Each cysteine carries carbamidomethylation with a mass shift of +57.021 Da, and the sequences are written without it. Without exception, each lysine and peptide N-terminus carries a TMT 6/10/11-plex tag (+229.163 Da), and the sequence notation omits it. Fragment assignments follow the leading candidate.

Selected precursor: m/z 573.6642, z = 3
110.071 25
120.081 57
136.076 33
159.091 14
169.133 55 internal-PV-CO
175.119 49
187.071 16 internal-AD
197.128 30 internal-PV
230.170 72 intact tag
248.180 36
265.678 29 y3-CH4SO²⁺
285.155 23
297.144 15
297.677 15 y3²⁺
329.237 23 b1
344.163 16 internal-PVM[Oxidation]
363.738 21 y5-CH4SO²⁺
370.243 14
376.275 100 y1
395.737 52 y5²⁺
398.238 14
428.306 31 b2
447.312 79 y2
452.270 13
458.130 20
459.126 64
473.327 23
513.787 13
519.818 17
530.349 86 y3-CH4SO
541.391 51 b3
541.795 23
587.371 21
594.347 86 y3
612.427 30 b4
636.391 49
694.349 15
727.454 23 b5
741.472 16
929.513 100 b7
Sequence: VVIADSDPVM[Oxidation]AK
Estimated confidence: 99%
Modified residues: oxidation on M10; Molecular formula: C70[13C]8H133N15[15N]2O23S; Share of listed intensity explained: 62%; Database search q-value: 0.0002; Precursor neutral mass: 1717.971 Da

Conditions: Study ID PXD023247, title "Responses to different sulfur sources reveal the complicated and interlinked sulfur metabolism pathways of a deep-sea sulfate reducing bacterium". The sample was prepared from Oceanidesulfovibrio marinus. Experimental condition: run type: fraction series; strain: CS1; material: cells. The enzyme used for digestion was trypsin. Measured on Q Exactive Plus (HCD).